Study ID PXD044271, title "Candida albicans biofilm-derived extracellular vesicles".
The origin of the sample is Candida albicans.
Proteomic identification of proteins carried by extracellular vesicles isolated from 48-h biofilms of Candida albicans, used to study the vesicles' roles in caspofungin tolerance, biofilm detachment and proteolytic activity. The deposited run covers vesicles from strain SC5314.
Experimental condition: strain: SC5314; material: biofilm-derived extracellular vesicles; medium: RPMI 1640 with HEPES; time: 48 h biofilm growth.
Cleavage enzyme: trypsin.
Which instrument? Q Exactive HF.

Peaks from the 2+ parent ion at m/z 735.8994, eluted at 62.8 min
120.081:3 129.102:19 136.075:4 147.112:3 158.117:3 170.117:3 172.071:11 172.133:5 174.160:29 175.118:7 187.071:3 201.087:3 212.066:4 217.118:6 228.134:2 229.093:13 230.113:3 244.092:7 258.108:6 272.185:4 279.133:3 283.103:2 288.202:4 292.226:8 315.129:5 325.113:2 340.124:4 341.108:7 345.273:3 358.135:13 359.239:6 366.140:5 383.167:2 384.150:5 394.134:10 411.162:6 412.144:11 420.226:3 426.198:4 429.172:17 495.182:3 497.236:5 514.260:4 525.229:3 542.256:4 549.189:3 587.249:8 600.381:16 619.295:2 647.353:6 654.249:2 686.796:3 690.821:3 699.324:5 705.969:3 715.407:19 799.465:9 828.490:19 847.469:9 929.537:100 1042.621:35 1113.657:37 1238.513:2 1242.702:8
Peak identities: 175.118 y1, 288.202 y2, 359.239 y3, 600.381 y5, 715.407 y6, 828.490 y7, 929.537 y8, 1042.621 y9, 1113.657 y10, 1242.702 y11, 172.071 b2, 229.093 b3, 358.135 b4, 429.172 b5, 542.256 b6, 212.066 b3-NH3, 340.124 b4-H2O, 341.108 b4-NH3, 411.162 b5-H2O, 412.144 b5-NH3, 525.229 b6-NH3, 514.260 a6, 187.071 GE internal, 201.087 EA internal, 244.092 DQ internal, 258.108 GEA internal, 315.129 GGEA internal
Sequence: NGGEAITLDQLALR
Confidence: 0.99
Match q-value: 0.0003